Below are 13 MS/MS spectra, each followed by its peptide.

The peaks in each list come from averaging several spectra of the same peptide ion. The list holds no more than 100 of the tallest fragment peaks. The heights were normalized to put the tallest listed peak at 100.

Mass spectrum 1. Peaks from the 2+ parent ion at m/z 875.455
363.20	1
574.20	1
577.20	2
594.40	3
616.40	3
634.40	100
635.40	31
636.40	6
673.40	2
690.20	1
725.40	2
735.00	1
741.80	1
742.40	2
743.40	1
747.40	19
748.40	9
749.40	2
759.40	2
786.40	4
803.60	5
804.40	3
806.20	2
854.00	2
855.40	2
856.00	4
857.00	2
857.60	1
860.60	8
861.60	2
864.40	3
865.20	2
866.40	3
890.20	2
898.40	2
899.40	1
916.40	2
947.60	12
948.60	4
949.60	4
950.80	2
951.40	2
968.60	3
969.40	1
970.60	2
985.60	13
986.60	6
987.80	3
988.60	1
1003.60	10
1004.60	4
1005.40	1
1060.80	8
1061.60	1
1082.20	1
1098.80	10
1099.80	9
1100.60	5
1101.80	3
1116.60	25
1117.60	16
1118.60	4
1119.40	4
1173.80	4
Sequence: AENDFLLSLIPSSSTR (90%)
PTMs: none
Explained intensity: 75%
Fragment matches:
634.40  y6
635.40  y6 M+1
1116.60  b10
747.40  y7
1117.60  b10 M+1
985.60  b9-H2O
947.60  y9
1098.80  b10-H2O
1003.60  b9
748.40  y7 M+1
1099.80  b10-H2O M+1
1060.80  y10
860.60  y8
803.60  b7
786.40  b7-NH3
1004.60  b9 M+1
1173.80  y11
948.60  y9 M+1
616.40  y6-H2O
804.40  b7 M+1
861.60  y8 M+1

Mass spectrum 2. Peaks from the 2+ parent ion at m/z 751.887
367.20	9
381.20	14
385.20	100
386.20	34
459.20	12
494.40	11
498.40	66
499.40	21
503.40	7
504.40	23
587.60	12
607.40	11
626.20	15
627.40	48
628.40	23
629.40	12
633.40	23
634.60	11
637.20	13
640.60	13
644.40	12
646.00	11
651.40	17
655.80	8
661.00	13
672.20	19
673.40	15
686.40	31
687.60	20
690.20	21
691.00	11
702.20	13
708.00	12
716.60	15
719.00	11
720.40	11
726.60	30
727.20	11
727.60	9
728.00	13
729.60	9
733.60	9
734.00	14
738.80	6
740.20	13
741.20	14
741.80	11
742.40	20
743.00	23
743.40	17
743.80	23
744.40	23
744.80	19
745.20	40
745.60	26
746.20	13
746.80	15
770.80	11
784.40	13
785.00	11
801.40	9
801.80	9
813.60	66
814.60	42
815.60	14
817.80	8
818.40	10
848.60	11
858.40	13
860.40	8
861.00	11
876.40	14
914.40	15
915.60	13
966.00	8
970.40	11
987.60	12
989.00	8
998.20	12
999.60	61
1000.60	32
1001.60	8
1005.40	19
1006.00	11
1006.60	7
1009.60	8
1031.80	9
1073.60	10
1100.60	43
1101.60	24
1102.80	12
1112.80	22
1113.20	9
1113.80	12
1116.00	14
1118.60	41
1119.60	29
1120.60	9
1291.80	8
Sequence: M(ox)GGELWSVEIPLR (99%)
PTMs: oxidation on M1
Explained intensity: 43%
Fragment matches:
385.20  y3
498.40  y4
813.60  y7
999.60  y8
627.40  y5
1100.60  b10-H2O
814.60  y7 M+1
1118.60  b10
386.20  y3 M+1
1000.60  y8 M+1
726.60  y6
1119.60  b10 M+1
1101.60  b10-H2O M+1
504.40  b5
628.40  y5 M+1
743.00  parent-H2O++
1112.80  y9
499.40  y4 M+1
1005.40  b9
876.40  b8
858.40  b8-H2O

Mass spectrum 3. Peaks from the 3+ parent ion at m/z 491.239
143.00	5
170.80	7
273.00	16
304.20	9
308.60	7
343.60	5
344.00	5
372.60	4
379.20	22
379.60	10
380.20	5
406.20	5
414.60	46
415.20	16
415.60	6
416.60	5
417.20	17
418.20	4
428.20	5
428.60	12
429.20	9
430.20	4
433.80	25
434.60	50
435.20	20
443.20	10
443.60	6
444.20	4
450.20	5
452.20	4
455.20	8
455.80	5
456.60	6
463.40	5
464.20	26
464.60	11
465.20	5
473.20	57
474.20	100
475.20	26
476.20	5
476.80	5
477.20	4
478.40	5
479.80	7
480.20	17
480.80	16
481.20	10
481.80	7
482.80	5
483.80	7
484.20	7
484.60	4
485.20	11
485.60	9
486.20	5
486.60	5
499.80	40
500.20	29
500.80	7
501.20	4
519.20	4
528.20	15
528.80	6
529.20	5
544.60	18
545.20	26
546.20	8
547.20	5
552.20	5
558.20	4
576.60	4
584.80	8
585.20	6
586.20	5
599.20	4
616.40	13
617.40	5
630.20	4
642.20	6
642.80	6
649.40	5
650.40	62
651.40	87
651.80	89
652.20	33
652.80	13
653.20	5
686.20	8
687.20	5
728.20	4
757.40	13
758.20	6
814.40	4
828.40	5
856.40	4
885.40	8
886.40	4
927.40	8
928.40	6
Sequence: GIPTDDEQAAGLER (99%)
PTMs: none
Explained intensity: 31%
Fragment matches:
474.20  y4
651.80  y12++
499.80  b10++
464.20  b9++
475.20  y4 M+1
545.20  y5
417.20  y3
528.20  b11++ or y5-NH3
616.40  y6
485.20  parent-H2O+++
304.20  y2
546.20  y5 M+1
927.40  b9
484.20  b5
928.40  b9 M+1
617.40  y6 M+1
728.20  b7
418.20  y3 M+1

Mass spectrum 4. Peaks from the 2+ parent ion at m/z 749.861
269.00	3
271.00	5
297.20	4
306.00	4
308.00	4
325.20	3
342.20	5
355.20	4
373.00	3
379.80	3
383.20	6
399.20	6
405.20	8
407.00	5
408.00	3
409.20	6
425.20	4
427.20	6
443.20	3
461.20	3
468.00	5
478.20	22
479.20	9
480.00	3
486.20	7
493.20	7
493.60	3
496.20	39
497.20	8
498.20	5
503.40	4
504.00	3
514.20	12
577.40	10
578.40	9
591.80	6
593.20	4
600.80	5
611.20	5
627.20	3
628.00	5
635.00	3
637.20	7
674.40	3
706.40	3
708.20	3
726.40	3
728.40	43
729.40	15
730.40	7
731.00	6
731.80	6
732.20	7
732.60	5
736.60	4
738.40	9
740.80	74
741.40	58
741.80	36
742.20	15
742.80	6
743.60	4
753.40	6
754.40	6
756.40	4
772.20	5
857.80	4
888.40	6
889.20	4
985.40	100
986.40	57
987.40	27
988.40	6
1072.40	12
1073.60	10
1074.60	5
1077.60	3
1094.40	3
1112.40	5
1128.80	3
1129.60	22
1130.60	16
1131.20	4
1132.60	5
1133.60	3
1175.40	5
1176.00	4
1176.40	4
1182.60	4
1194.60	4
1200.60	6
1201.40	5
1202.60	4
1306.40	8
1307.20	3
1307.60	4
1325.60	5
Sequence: GGIAAGSPC(cam)PPEVMR (99%)
PTMs: carbamidomethylation on C9
Explained intensity: 51%
Fragment matches:
985.40  y8
740.80  parent-H2O++
986.40  y8 M+1
728.40  y6
496.20  b7-H2O
1129.60  y10
1130.60  y10 M+1
729.40  y6 M+1
514.20  b7
1072.40  y9
1073.60  y9 M+1
405.20  y3
497.20  b7-H2O M+1
486.20  a7
399.20  a6
427.20  b6
1200.60  y11
409.20  b6-H2O
888.40  y7
611.20  b8
1201.40  y11 M+1
1112.40  y10-NH3
342.20  a5
593.20  b8-H2O
1182.60  y11-H2O
1094.40  b12

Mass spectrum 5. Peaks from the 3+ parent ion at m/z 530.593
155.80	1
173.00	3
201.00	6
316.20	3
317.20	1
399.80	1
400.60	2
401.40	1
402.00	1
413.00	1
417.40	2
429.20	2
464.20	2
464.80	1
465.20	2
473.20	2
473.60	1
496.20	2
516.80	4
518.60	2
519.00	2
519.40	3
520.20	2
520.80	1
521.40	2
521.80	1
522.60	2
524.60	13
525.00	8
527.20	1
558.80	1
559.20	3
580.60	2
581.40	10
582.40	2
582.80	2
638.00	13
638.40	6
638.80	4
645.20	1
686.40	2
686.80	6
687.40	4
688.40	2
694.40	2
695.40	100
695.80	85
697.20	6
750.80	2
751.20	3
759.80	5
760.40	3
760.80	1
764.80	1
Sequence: AEDLTDEEKLNNAK (99%)
PTMs: none
Explained intensity: 48%
Fragment matches:
695.40  y12++
524.60  parent-H2O+++
638.00  y11++
581.40  y10++
201.00  b2
759.80  y13++
687.40  y6
559.20  y5
316.20  b3
173.00  a2
473.20  y8++
688.40  y6 M+1

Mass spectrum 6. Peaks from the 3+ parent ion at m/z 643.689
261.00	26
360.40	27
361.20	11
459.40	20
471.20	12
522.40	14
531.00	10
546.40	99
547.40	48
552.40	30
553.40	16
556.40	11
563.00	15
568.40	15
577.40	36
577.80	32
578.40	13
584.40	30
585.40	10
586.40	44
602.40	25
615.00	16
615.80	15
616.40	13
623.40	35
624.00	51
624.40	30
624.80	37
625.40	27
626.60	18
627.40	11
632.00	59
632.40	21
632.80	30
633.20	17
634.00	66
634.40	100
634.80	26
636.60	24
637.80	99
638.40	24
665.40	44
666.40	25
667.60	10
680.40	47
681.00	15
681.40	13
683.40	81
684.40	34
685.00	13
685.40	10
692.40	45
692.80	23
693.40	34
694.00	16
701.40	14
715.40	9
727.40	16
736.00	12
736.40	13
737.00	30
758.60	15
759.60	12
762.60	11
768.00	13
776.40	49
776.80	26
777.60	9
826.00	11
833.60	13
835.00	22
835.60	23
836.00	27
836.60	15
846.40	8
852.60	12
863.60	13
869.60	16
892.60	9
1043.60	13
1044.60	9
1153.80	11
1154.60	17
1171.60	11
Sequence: EPTELISVTNSLVSVVGGK (99%)
PTMs: none
Explained intensity: 45%
Fragment matches:
637.80  parent-H2O+++
546.40  y6
683.40  b6
634.00  b12-H2O++
624.00  y13++
776.40  b15-H2O++
547.40  y6 M+1
680.40  y14++
692.40  b13++
665.40  b6-H2O
586.40  b11++
577.40  b11-H2O++
684.40  b6 M+1
737.00  y15++
360.40  y4
261.00  y3
666.40  b6-H2O M+1
835.00  b16++
459.40  y5
869.60  b8
758.60  y8
863.60  b17++
736.00  b14++
1171.60  b11
531.00  y11++

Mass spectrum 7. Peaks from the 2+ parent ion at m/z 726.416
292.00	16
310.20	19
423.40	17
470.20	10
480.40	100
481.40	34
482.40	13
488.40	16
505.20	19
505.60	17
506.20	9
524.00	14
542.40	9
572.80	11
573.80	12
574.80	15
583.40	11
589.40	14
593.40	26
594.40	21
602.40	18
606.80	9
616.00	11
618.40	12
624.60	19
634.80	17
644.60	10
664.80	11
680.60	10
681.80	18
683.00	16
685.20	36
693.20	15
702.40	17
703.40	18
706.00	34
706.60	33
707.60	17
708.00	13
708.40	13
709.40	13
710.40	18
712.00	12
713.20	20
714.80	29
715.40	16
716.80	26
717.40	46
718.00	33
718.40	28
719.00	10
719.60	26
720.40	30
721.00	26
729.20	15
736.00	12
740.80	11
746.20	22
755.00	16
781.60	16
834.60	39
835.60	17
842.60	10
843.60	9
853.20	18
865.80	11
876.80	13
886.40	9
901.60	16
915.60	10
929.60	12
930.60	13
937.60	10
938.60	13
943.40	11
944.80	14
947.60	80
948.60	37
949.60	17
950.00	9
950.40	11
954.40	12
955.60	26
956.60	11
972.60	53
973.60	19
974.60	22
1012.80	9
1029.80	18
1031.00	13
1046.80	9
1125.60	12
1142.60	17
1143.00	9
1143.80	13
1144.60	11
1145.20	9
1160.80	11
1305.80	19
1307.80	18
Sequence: GFSNVLQLLGLYK (99%)
PTMs: none
Explained intensity: 37%
Fragment matches:
480.40  y4
947.60  y8
972.60  b9
717.40  parent-H2O++
834.60  y7
948.60  y8 M+1
481.40  y4 M+1
706.60  y6
593.40  y5
955.60  b9-NH3
973.60  b9 M+1
624.60  y11++
1305.80  b12
505.20  b5
310.20  y2
835.60  y7 M+1
423.40  y3
707.60  y6 M+1
1142.60  b11
488.40  b5-NH3
618.40  b6
956.60  b9-NH3 M+1
1160.80  y10
1046.80  y9

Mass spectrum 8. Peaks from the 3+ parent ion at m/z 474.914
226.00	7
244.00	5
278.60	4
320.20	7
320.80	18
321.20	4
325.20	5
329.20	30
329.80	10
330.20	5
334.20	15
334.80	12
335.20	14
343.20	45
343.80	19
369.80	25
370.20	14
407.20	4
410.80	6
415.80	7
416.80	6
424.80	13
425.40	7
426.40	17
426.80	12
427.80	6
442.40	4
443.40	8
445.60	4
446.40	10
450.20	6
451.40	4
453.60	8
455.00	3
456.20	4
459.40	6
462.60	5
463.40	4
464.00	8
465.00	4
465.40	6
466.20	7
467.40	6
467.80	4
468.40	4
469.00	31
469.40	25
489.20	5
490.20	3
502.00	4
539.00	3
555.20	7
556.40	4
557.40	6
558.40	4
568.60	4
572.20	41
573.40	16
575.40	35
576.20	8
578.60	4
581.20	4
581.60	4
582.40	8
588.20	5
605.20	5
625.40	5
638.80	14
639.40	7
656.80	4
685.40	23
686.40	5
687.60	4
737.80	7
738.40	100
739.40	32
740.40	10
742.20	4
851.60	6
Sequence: DKAQELYEWIK (99%)
PTMs: none
Explained intensity: 48%
Fragment matches:
738.40  y5
343.20  b6++
572.20  b5
575.40  y4
739.40  y5 M+1
469.00  parent-H2O+++
369.80  y5++
685.40  b6
426.40  y6++
334.20  b6-H2O++
638.80  b10++
424.80  b7++
446.40  y3
582.40  b9++
851.60  y6
686.40  b6 M+1

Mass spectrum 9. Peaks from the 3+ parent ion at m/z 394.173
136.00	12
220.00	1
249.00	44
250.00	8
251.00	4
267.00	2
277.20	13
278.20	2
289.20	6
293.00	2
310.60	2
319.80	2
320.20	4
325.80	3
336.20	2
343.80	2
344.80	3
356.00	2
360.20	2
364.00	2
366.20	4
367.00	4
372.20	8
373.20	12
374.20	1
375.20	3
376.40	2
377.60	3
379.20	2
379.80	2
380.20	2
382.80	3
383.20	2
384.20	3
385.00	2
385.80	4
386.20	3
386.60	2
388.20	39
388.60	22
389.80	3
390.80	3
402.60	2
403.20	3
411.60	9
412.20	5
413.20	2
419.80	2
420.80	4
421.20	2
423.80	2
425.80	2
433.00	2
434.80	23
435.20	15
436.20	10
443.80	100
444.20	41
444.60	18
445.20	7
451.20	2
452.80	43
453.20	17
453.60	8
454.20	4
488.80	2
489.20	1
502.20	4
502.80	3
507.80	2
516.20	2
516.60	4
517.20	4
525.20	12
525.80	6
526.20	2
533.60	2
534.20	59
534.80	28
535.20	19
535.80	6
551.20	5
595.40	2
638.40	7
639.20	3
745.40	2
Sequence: LYEHSDM(ox)GGR (99%)
PTMs: oxidation on M7
Explained intensity: 42%
Fragment matches:
443.80  y8-H2O++
534.20  y9++
249.00  a2
452.80  y8++
277.20  b2
136.00  Imm-Y
525.20  b4-H2O or y9-H2O++
373.20  b6++
638.40  y6
289.20  y3
551.20  y5
745.40  b6

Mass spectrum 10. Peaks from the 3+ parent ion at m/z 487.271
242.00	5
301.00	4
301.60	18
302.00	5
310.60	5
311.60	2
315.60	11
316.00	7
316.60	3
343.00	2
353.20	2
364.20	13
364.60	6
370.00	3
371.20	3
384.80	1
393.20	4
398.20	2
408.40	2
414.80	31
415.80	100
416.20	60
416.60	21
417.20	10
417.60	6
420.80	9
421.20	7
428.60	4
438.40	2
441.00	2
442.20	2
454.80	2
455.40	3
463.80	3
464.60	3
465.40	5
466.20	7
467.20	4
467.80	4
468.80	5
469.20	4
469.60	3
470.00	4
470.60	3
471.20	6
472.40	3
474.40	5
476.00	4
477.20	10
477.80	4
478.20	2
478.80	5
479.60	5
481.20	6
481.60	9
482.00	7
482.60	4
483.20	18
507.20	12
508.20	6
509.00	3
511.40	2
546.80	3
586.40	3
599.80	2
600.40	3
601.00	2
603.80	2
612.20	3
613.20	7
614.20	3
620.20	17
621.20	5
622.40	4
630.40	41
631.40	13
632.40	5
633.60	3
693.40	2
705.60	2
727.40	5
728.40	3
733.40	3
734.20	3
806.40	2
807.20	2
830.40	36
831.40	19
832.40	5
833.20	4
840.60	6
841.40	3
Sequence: IQQLFPLLNMDK (99%)
PTMs: none
Explained intensity: 44%
Fragment matches:
415.80  y7++
630.40  b5
830.40  y7
831.40  y7 M+1
483.20  b4
620.20  y5
364.20  b6++
631.40  b5 M+1
507.20  y4
477.20  b8++
481.60  parent-H2O+++
420.80  b7++
727.40  b6
621.20  y5 M+1
393.20  y3
728.40  b6 M+1
733.40  y6

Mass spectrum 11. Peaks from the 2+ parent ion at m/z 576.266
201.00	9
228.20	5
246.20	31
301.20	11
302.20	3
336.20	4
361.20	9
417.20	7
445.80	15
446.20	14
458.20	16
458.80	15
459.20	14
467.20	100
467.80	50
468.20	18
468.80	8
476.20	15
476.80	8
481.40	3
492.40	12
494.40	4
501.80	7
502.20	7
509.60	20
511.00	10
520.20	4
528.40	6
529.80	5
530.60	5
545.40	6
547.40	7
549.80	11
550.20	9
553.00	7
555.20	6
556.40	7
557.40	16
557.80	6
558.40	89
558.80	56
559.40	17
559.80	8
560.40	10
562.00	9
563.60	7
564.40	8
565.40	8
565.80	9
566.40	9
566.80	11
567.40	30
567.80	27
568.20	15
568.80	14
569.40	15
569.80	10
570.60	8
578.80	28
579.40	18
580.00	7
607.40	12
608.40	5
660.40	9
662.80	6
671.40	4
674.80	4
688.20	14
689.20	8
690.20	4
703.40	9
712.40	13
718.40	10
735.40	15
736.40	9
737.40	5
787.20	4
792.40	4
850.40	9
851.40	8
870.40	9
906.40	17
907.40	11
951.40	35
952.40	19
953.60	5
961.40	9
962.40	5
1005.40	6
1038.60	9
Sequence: LSTDQDMDVK (99%)
PTMs: none
Explained intensity: 32%
Fragment matches:
467.20  y8-H2O++
951.40  y8
246.20  y2
567.40  parent-H2O++
952.40  y8 M+1
906.40  b8
735.40  y6
476.20  y8++
492.40  y4
607.40  y5
907.40  b8 M+1
1038.60  y9
361.20  y3
850.40  y7
736.40  y6 M+1
201.00  b2
660.40  b6
417.20  b4
545.40  b5
528.40  b5-NH3
1005.40  b9
608.40  y5 M+1
228.20  y2-H2O

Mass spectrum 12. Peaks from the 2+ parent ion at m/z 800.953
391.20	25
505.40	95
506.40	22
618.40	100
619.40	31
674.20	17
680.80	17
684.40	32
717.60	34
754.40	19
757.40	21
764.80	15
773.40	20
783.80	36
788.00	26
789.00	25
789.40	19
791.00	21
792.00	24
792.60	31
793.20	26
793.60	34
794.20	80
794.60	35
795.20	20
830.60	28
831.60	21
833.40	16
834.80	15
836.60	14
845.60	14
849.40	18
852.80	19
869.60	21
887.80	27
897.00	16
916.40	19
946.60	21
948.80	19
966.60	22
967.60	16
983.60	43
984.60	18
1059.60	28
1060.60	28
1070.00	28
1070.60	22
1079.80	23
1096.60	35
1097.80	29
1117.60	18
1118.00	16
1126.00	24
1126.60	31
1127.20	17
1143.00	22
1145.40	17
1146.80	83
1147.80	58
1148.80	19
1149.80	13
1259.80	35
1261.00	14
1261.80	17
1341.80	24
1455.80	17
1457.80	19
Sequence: LDILSNDLVINMIK (99%)
PTMs: none
Explained intensity: 41%
Fragment matches:
618.40  y5
505.40  y4
1146.80  y10
1147.80  y10 M+1
983.60  b9
1259.80  y11
1096.60  b10
717.60  y6
619.40  y5 M+1
830.60  y7
1059.60  y9
391.20  y3
792.00  parent-H2O++
1341.80  b12
966.60  b9-NH3
506.40  y4 M+1
754.40  b7-NH3
984.60  b9 M+1
967.60  b9-NH3 M+1
1261.00  y11 M+1

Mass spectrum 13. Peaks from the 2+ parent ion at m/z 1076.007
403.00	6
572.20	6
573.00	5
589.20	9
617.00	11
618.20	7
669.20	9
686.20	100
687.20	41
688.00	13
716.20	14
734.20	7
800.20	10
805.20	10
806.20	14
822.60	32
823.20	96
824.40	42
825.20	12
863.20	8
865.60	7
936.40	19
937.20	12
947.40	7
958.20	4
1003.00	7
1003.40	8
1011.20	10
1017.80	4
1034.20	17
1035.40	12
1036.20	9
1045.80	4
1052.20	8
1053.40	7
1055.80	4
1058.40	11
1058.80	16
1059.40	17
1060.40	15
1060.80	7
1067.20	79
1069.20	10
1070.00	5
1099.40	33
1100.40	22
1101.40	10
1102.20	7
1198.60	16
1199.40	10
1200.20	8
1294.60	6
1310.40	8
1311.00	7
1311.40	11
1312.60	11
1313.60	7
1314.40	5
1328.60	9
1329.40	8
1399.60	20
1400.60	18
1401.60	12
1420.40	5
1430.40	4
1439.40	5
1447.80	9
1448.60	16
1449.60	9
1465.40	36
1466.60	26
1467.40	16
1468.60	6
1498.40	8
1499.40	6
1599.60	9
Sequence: EQYMTVSNVYIHPNWNR (99%)
PTMs: none
Explained intensity: 61%
Fragment matches:
686.20  y5
823.20  y6
1067.20  parent-H2O++
687.20  y5 M+1
1465.40  b12
1099.40  y8
1466.60  b12 M+1
1100.40  y8 M+1
1399.60  y11
936.40  y7
1400.60  y11 M+1
1198.60  y9
1448.60  b12-NH3
806.20  y6-NH3
1312.60  y10
1311.40  b11-NH3
805.20  y6-H2O
800.20  y13++
1199.40  y9 M+1
589.20  y4
1599.60  y13
1449.60  b12-NH3 M+1
669.20  y5-NH3
1328.60  b11
1310.40  b11-H2O
1329.40  b11 M+1
947.40  y15++
734.20  b6-H2O
1313.60  y10 M+1
572.20  y4-NH3
403.00  b3-H2O
1294.60  y10-H2O

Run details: The sample was obtained from Danio rerio. Dissociation method: CID. Expect fragment mass errors of up to 0.5 m/z.